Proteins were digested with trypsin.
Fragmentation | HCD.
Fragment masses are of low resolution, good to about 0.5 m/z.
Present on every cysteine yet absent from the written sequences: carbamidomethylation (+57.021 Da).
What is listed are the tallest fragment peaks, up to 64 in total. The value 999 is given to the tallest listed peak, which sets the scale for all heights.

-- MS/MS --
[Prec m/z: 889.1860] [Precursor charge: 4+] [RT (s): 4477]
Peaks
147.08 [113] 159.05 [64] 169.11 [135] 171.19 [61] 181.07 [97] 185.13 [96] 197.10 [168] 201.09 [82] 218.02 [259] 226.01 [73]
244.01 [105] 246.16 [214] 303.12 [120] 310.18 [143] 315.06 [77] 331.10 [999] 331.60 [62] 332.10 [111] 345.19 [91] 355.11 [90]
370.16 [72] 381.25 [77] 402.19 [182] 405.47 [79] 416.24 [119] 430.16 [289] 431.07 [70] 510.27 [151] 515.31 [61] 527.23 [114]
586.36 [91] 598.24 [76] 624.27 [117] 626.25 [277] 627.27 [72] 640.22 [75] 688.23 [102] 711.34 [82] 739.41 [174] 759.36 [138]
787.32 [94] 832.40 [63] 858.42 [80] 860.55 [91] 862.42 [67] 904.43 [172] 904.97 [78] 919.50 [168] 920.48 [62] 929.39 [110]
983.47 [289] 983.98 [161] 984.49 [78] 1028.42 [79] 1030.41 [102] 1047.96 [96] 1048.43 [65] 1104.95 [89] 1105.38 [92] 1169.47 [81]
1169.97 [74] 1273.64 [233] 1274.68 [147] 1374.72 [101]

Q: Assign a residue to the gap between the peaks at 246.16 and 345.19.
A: The distance between the peaks is 99.03, which fits the residue mass of valine (V), 99.07.

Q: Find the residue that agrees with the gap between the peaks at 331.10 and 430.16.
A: That is a gap of 99.06, so it matches valine (V) (residue mass 99.07).

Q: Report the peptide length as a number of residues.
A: Number of residues: 33.

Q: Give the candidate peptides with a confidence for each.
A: CGLVPVLAENYENEGTGCTDTPEKGYLAVAVVK
Conf.: 0.99

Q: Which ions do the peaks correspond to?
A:
y1: 147.08
y2: 246.16
y3: 345.19
y4: 416.24
y5: 515.31
y6: 586.36
y8: 862.42
y9: 919.50
y12: 1273.64
y13: 1374.72
y17^2+: 904.43
y19^2+: 983.47
y20^2+: 1047.96
y21^2+: 1105.38
y22^2+: 1169.47
b2: 218.02
b3: 331.10
b4: 430.16
b5: 527.23
b6: 626.25
b7: 739.41
b7^2+: 370.16
a3: 303.12
a4: 402.19
a7: 711.34
b4 13C: 431.07
b6 13C: 627.27
y9 13C: 920.48
y12 13C: 1274.68